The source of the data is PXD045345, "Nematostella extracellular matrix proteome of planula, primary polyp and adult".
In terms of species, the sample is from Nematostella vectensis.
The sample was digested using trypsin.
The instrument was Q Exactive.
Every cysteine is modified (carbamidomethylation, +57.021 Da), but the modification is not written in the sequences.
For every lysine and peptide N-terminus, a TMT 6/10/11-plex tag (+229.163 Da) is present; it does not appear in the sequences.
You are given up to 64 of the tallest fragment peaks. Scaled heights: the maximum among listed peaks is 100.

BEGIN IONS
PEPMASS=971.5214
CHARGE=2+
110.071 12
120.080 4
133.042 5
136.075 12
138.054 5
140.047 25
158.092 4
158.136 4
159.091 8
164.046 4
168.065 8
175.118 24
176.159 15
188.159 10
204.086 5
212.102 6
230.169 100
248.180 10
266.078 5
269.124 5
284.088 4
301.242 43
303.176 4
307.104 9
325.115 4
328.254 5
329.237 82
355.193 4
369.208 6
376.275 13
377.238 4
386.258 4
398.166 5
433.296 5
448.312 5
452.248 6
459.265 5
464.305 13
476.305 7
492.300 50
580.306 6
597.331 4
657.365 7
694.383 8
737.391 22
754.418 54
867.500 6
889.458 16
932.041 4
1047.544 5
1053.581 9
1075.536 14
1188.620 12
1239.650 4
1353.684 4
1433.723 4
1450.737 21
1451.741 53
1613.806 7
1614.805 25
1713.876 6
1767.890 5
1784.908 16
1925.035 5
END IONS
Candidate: VYPNGEWLPPTGVQR (confidence 99%)
Formula: C87[13C]4H137N22[15N]O24 | Matched intensity: 65% | Bond coverage: 11 of 14 | Protein: glutamate carboxypeptidase II (NEMVEDRAFT_v1g89768, A7RQC2) | Position in protein: 170-184 | Taxon: Nematostella vectensis | Precursor neutral mass: 1941.028 Da | Residues the ladder does not order: G5-E6, P10-T11, G12-V13
Fragment matches:
Imm-Y 136.075
y1-17 158.092
Imm-W 159.091
y1 175.118
int. PN 212.102
tag ion 230.169
int. PNG 269.124
a1 301.242
y2 303.176
b1 329.237
int. PTGV 355.193
int. PNGE 398.166
int. PPTGV 452.248
y4 459.265
a2 464.305
b2 492.300
int. PPTGVQ 580.306
y6 657.365
y7-17 737.391
y7 754.418
y8 867.500
b6 889.458
a7 1047.544
y9 1053.581
b7 1075.536
b8 1188.620
y11 1239.650
y12 1353.684
y13-17 1433.723
y13 1450.737
y14 1613.806